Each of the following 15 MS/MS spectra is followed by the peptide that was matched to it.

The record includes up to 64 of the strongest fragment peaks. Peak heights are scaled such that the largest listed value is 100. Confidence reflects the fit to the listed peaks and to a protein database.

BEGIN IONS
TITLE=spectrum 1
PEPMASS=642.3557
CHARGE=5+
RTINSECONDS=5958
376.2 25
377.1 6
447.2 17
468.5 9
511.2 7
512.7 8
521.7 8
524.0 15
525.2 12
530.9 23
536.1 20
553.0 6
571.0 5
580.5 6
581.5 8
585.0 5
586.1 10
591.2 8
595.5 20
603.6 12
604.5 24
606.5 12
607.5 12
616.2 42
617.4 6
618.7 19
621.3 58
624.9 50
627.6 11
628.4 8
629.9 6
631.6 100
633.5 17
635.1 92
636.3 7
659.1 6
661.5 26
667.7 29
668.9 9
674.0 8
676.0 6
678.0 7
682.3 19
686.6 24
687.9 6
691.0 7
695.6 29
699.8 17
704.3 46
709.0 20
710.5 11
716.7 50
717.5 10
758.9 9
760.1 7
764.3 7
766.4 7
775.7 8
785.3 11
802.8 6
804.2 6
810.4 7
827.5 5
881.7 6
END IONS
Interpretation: (tmt)-K(tmt)TPQGPPEIYSDTQFPSLQSTAK(tmt) - 90%
Monoisotopic mass: 3206.7432 Da; Precursor error: -0.3 ppm; Share of listed intensity explained: 23%; Protein match: Protein CDV3 (Cdv3, Q4VAA2); Neutral mass: 3206.742 Da
Fragment ions:
- y1+, 376.2
- y2+, 447.2
- y4+, 635.1
- y8++, 530.9
- y9++, 604.5
- b9++, 704.3
- b3+ or b10++, 785.3
- y1+ isotope, 377.1
- y4+ isotope, 636.3

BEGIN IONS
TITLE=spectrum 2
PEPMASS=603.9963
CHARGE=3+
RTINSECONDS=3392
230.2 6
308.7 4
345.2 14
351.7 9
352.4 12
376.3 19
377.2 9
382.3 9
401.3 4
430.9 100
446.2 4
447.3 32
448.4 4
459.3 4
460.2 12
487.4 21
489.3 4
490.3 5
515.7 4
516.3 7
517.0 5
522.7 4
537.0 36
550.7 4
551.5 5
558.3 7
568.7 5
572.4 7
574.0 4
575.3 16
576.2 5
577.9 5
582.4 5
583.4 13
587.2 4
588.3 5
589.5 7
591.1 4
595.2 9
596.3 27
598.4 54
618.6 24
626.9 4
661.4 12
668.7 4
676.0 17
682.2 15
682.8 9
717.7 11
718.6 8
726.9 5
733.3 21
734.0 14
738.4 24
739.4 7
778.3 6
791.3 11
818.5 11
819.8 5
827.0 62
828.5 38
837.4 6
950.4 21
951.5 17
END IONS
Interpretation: (tmt)-DDREDLVYQAK(tmt) - 99%
Monoisotopic mass: 1808.9674 Da; Precursor error: -0.2 ppm; Share of listed intensity explained: 49%; Protein match: 14-3-3 protein epsilon (Ywhae, P62259); Neutral mass: 1808.967 Da
Fragment ions:
- y1+, 376.3
- y2+, 447.3
- y3+, 575.3
- y4+, 738.4
- y5+, 837.4
- y6+, 950.4
- y9++, 676.0
- y10++, 733.3
- b1+, 345.2
- b2+, 460.2
- b3++, 308.7
- b5++, 430.9
- b6++, 487.4
- b7++, 537.0
- b8++, 618.6
- b9++, 682.2
- b10++, 717.7
- y3-NH3+, 558.3
- a3+, 588.3
- y2+ isotope, 448.4
- y3+ isotope, 576.2
- y4+ isotope, 739.4

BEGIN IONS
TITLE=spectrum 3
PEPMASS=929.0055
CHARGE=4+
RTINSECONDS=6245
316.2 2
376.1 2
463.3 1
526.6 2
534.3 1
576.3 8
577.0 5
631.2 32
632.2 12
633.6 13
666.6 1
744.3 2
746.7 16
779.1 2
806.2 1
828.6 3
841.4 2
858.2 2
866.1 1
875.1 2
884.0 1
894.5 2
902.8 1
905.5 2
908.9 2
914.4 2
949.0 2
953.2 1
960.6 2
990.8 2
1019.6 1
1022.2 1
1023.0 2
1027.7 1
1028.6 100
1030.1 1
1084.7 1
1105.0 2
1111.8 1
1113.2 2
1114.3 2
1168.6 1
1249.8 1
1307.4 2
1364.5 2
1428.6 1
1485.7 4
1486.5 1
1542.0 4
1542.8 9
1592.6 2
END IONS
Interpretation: (tmt)-RVYGSFLVNPEPGYNVSLLYDLENLPASK(tmt) - 99%
Monoisotopic mass: 3711.9918 Da; Precursor error: +0.3 ppm; Share of listed intensity explained: 73%; Protein match: Actin-related protein 2/3 complex subunit 2 (Arpc2, Q9CVB6); Neutral mass: 3711.993 Da
Fragment ions:
- y1+, 376.1
- y4+, 631.2
- y4++, 316.2
- b7++, 526.6
- b8++, 576.3
- b9++, 633.6
- b24++, 1485.7
- b25++, 1542.0
- b25+++, 1028.6
- b11++ or y11++, 746.7
- y4+ isotope, 632.2

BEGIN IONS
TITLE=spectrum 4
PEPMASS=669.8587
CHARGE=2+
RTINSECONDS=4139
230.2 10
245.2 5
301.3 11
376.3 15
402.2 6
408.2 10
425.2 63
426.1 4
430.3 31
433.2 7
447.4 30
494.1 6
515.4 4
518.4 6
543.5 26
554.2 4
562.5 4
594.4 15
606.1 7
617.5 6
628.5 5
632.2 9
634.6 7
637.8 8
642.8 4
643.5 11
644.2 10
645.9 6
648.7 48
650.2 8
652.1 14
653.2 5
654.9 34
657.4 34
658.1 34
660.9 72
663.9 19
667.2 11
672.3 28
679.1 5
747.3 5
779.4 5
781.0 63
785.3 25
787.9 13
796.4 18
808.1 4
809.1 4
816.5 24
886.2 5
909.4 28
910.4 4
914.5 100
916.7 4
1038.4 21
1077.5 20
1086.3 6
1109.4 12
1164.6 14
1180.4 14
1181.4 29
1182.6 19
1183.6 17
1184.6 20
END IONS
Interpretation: (tmt)-AEIELEYSR - 99%
Monoisotopic mass: 1337.7030 Da; Precursor error: -0.1 ppm; Share of listed intensity explained: 44%; Protein match: SLIT-ROBO Rho GTPase-activating protein 3 (Srgap3, Q812A2); Neutral mass: 1337.703 Da
Fragment ions:
- y3+, 425.2
- y4+, 554.2
- y5+, 667.2
- y6+, 796.4
- y7+, 909.4
- y8+, 1038.4
- b1+, 301.3
- b2+, 430.3
- b4+, 672.3
- b5+, 785.3
- b6+, 914.5
- b7+, 1077.5
- b8+, 1164.6
- y2-NH3+, 245.2
- y3-NH3+, 408.2
- y5-NH3+, 650.2
- y6-NH3+, 779.4
- a2+, 402.2
- a3+, 515.4
- precursor-H2O++, 660.9
- y3+ isotope, 426.1
- y7+ isotope, 910.4

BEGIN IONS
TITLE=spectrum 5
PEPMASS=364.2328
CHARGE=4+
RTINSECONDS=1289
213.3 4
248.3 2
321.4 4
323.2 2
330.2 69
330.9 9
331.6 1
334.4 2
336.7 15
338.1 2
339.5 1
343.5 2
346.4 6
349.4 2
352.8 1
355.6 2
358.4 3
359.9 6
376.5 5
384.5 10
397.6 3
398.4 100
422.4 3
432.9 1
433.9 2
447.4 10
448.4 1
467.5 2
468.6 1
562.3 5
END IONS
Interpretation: (tmt)-AK(tmt)HPDAK(tmt) - 90%
Monoisotopic mass: 1452.9021 Da; Precursor error: -0.0 ppm; Share of listed intensity explained: 74%; Protein match: Transcription factor A, mitochondrial (Tfam, P40630); Neutral mass: 1452.902 Da
Fragment ions:
- y1+, 376.5
- y2+, 447.4
- y3+, 562.3
- y4++, 330.2
- b3++, 398.4
- b5+++, 336.7
- y2+ isotope, 448.4

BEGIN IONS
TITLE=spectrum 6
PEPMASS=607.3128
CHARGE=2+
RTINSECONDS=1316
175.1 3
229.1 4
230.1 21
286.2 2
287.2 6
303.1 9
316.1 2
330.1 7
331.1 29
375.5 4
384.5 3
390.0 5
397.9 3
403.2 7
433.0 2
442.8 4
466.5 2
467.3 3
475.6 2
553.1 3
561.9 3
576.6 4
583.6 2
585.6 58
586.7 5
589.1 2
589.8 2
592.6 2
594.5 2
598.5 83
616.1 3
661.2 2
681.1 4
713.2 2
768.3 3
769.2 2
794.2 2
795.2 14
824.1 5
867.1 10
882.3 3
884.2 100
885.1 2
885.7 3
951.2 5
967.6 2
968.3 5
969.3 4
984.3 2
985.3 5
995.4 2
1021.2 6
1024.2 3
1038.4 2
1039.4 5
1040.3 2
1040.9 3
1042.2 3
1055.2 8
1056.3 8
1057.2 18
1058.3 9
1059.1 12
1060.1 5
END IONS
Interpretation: (tmt)-C(cam)YQSVTAR - 98%
Monoisotopic mass: 1212.6124 Da; Precursor error: -1.1 ppm; Share of listed intensity explained: 30%; Protein match: Diacylglycerol kinase gamma (Dgkg, Q91WG7); Neutral mass: 1212.611 Da
Fragment ions:
- y1+, 175.1
- y6+, 661.2
- y6++, 331.1
- b1+, 390.0
- b2+, 553.1
- b3+, 681.1
- b4+, 768.3
- b5+, 867.1
- b6+, 968.3
- b7+, 1039.4
- b6-NH3+, 951.2
- precursor-H2O++, 598.5
- b6+ isotope, 969.3
- b7+ isotope, 1040.3

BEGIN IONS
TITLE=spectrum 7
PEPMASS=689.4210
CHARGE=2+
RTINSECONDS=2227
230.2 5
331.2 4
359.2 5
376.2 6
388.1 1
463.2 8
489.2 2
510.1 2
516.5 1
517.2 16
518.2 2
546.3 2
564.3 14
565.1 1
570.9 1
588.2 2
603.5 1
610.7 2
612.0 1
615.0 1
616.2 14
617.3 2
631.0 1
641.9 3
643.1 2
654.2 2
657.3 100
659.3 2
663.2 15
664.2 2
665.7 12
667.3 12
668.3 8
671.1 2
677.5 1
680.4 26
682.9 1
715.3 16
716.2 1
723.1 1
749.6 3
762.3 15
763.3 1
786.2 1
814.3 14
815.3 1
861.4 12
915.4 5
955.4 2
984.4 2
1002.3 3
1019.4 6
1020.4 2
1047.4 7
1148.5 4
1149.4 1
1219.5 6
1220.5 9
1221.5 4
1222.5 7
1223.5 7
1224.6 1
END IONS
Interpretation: (tmt)-TGEVVVTSK(tmt) - 99%
Monoisotopic mass: 1376.8281 Da; Precursor error: -0.5 ppm; Share of listed intensity explained: 47%; Protein match: SRC kinase signaling inhibitor 1 (Srcin1, Q9QWI6); Neutral mass: 1376.827 Da
Fragment ions:
- y1+, 376.2
- y2+, 463.2
- y3+, 564.3
- y4+, 663.2
- y5+, 762.3
- y6+, 861.4
- y8+, 1047.4
- b1+, 331.2
- b3+, 517.2
- b4+, 616.2
- b5+, 715.3
- b6+, 814.3
- b7+, 915.4
- b8+, 1002.3
- y1-NH3+, 359.2
- b8-H2O+, 984.4
- a4+, 588.2
- precursor-H2O++, 680.4
- b3+ isotope, 518.2
- y3+ isotope, 565.1
- b4+ isotope, 617.3
- y4+ isotope, 664.2
- b5+ isotope, 716.2
- y5+ isotope, 763.3
- b6+ isotope, 815.3

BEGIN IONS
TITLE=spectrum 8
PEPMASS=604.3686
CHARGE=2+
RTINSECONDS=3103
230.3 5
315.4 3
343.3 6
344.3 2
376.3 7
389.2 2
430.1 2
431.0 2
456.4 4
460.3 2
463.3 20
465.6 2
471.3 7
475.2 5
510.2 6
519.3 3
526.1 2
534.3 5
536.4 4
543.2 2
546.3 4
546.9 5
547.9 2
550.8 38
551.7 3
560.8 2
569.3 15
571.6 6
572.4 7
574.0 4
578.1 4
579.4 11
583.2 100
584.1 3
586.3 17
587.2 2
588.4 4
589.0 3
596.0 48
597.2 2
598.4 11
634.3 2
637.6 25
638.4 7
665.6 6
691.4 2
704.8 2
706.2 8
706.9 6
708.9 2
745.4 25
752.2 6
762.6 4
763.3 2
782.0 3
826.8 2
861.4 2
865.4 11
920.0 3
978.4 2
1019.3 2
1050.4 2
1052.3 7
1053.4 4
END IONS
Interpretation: (tmt)-IISSDSK(tmt) - 95%
Monoisotopic mass: 1206.7225 Da; Precursor error: +0.1 ppm; Share of listed intensity explained: 16%; Protein match: Diphthine methyltransferase (Dph7, Q9CYU6); Neutral mass: 1206.723 Da
Fragment ions:
- y1+, 376.3
- y2+, 463.3
- y3+, 578.1
- y5+, 752.2
- y6+, 865.4
- b1+, 343.3
- b2+, 456.4
- b5+, 745.4

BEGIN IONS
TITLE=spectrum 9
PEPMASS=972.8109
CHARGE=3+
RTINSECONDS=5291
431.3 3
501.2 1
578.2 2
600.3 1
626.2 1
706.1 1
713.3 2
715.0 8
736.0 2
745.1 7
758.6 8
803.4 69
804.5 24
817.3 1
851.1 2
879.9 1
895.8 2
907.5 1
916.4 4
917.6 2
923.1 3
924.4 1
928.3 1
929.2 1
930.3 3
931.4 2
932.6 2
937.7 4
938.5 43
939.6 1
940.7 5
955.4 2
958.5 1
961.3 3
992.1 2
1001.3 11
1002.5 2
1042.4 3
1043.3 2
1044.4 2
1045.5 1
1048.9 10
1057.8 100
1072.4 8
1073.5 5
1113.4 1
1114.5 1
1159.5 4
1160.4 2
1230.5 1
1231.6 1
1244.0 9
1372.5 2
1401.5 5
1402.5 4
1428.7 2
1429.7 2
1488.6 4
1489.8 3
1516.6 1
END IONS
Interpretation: (tmt)-EAEEELAASGGQSPTGEQIPQFQQR - 99%
Monoisotopic mass: 2915.4100 Da; Precursor error: +0.3 ppm; Share of listed intensity explained: 73%; Protein match: Microtubule-actin cross-linking factor 1, isoforms 6/7 (Macf1, Q69ZZ9); Neutral mass: 2915.411 Da
Fragment ions:
- y3+, 431.3
- y4+, 578.2
- y6+, 803.4
- y7+, 916.4
- y12+, 1428.7
- y12++, 715.0
- y13++, 758.6
- y17++, 923.1
- b6+, 930.3
- b8+, 1072.4
- b9+, 1159.5
- b12+, 1401.5
- b13+, 1488.6
- b19++, 1057.8
- b7+ or b18++, 1001.3
- b19-H2O++ or b19-NH3++, 1048.9
- y23++ or b22++, 1244.0
- y6+ isotope, 804.5
- y7+ isotope, 917.6
- b6+ isotope, 931.4
- b8+ isotope, 1073.5
- b9+ isotope, 1160.4
- b12+ isotope, 1402.5
- y12+ isotope, 1429.7
- b13+ isotope, 1489.8

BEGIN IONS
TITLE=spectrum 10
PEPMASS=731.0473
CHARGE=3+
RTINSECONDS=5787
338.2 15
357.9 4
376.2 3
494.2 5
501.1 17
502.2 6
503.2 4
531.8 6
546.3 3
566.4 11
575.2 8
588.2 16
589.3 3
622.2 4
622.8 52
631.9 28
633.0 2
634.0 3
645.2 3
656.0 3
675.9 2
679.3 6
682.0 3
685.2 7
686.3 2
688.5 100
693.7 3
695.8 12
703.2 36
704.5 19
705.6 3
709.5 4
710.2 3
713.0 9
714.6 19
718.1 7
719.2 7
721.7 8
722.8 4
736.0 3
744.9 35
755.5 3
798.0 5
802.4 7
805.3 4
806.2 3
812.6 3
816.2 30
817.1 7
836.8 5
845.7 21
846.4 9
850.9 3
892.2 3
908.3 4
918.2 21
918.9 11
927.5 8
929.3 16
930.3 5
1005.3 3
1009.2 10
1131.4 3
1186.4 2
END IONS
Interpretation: (tmt)-TSQVC(cam)SLGSLLLDSYYR - 99%
Monoisotopic mass: 2190.1194 Da; Precursor error: +0.3 ppm; Share of listed intensity explained: 68%; Protein match: Phosphatidylinositol-3,5-bisphosphate 3-phosphatase MTMR6 (Mtmr6, Q8VE11); Neutral mass: 2190.120 Da
Fragment ions:
- y2+, 338.2
- y3+, 501.1
- y4+, 588.2
- y5+, 703.2
- y6+, 816.2
- y7+, 929.3
- y12++, 693.7
- b3+, 546.3
- b4+, 645.2
- b5+, 805.3
- b8++, 531.8
- b9++, 575.2
- b10++, 631.9
- b11++, 688.5
- b12++, 744.9
- b13++, 802.4
- b14++, 845.7
- b15++, 927.5
- b16++, 1009.2
- b9-H2O++, 566.4
- b10-H2O++, 622.8
- b11-H2O++, 679.3
- y3+ isotope, 502.2
- y4+ isotope, 589.3
- y6+ isotope, 817.1
- y7+ isotope, 930.3

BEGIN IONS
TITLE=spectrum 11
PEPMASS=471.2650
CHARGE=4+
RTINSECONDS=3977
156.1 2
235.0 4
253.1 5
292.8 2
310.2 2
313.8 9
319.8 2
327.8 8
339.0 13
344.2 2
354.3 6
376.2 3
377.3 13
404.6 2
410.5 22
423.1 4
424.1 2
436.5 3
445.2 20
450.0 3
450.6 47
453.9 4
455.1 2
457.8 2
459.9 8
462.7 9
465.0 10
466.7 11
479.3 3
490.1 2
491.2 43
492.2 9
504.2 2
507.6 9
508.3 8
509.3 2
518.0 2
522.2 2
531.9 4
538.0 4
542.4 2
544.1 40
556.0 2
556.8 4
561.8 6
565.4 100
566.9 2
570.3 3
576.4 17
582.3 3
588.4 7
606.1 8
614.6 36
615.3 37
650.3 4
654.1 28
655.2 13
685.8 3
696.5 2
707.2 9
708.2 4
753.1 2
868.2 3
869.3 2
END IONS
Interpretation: (tmt)-NFYVDGHIPK(tmt)PH - 99%
Monoisotopic mass: 1881.0303 Da; Precursor error: +0.3 ppm; Share of listed intensity explained: 60%; Neutral mass: 1881.031 Da
Fragment ions:
- y1+, 156.1
- y2+, 253.1
- y4+, 707.2
- y6++, 479.3
- y7++, 507.6
- y7+++, 339.0
- y8++, 565.4
- y9++, 615.3
- b1+, 344.2
- b2+, 491.2
- b3+, 654.1
- b4+, 753.1
- b5+, 868.2
- b7++, 531.9
- b10+++, 544.1
- b11+++, 576.4
- y8+++ or b4++, 377.3
- y5++ or y9+++, 410.5
- precursor-H2O++++, 466.7
- b2+ isotope, 492.2
- b3+ isotope, 655.2
- y4+ isotope, 708.2
- b5+ isotope, 869.3

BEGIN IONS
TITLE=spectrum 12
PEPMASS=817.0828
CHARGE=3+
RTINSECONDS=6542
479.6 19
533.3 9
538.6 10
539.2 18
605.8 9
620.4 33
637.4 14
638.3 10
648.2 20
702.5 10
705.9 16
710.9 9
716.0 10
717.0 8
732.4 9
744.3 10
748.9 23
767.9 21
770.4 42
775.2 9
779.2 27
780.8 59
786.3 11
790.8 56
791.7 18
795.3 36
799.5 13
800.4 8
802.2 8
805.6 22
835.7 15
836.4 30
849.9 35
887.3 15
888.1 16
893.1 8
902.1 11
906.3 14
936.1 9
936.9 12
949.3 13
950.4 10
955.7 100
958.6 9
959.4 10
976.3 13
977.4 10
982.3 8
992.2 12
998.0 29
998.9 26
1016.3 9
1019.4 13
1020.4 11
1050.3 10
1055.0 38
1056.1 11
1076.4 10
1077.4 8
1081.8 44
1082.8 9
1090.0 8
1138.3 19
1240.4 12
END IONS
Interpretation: (tmt)-LVYMGLLGYC(cam)TGLMDNMLR - 90%
Monoisotopic mass: 2448.2240 Da; Precursor error: +1.0 ppm; Share of listed intensity explained: 22%; Protein match: NADH dehydrogenase [ubiquinone] 1 subunit C2 (Ndufc2, Q9CQ54); Neutral mass: 2448.227 Da
Fragment ions:
- y4+, 533.3
- y5+, 648.2
- y6+, 779.2
- y8+, 949.3
- y9+, 1050.3
- y10++, 605.8
- y12++, 716.0
- b9++, 620.4
- b16++, 1016.3
- b17++, 1081.8
- b18++, 1138.3
- b12-H2O++, 770.4
- y8+ isotope, 950.4

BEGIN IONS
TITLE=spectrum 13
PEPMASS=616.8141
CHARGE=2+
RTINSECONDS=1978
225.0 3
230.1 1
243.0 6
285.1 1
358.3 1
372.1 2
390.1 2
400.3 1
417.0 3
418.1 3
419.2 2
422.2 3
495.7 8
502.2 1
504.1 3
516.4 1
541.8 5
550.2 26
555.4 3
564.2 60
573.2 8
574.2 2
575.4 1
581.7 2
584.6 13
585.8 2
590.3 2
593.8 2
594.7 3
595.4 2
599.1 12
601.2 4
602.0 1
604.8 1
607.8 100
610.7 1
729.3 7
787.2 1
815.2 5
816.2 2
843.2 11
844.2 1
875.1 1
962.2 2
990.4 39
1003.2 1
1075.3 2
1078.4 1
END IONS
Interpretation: (tmt)-QGSVQNFHS - 99%
Monoisotopic mass: 1231.6148 Da; Precursor error: -1.0 ppm; Share of listed intensity explained: 67%; Neutral mass: 1231.614 Da
Fragment ions:
- y2+, 243.0
- y3+, 390.1
- y4+, 504.1
- b4+, 601.2
- b5+, 729.3
- b6+, 843.2
- b7+, 990.4
- b8++, 564.2
- y2-H2O+, 225.0
- a4+, 573.2
- precursor-H2O++, 607.8
- b6+ isotope, 844.2

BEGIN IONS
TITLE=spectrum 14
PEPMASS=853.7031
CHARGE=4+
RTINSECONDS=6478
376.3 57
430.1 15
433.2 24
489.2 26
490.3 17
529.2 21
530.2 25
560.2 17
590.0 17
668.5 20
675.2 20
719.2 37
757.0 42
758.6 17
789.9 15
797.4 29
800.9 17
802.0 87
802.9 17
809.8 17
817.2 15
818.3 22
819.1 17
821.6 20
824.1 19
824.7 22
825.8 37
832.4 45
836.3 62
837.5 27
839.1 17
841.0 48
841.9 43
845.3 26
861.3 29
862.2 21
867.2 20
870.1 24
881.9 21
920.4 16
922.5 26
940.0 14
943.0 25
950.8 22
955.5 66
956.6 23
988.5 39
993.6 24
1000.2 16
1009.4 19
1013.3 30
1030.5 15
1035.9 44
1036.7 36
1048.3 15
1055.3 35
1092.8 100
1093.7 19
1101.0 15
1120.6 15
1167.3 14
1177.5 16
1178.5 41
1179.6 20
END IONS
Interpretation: (tmt)-TNEIVEEQYTPQSLATLESVFQELGK(tmt) - 90%
Monoisotopic mass: 3410.7863 Da; Precursor error: -0.9 ppm; Share of listed intensity explained: 11%; Protein match: Secretogranin-2 (Scg2, Q03517); Neutral mass: 3410.783 Da
Fragment ions:
- y1+, 376.3
- y2+, 433.2
- y13++, 832.4
- y15++, 940.0
- y16++, 988.5
- y18++, 1120.6

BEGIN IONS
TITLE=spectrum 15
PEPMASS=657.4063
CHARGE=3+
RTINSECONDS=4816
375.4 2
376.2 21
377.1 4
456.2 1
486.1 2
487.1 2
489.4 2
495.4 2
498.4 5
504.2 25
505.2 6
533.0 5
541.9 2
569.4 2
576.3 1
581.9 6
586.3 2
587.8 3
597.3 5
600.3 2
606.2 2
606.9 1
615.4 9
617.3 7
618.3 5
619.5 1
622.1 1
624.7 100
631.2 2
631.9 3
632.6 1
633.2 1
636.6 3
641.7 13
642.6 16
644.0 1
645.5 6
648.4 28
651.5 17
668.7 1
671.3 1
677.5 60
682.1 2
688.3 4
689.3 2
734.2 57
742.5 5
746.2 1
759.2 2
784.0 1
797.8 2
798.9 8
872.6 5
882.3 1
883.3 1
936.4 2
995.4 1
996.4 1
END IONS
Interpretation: (tmt)-LILQGQLSEAALQK(tmt) - 90%
Monoisotopic mass: 1969.1978 Da; Precursor error: -0.3 ppm; Share of listed intensity explained: 49%; Protein match: Ganglioside-induced differentiation-associated protein 2 (Gdap2, Q9DBL2); Neutral mass: 1969.197 Da
Fragment ions:
- y1+, 376.2
- y2+, 504.2
- y3+, 617.3
- y4+, 688.3
- b7++, 498.4
- b10++, 641.7
- b11++, 677.5
- b12++, 734.2
- y2-NH3+, 487.1
- y5-NH3+, 742.5
- b9-H2O++, 597.3
- precursor-H2O+++, 651.5
- y1+ isotope, 377.1
- y2+ isotope, 505.2
- y4+ isotope, 689.3

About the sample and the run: The sample was prepared from Mus musculus. Protein cleavage by trypsin. Note that fragmentation was by CID. Fragment masses are of low resolution, good to about 0.5 m/z.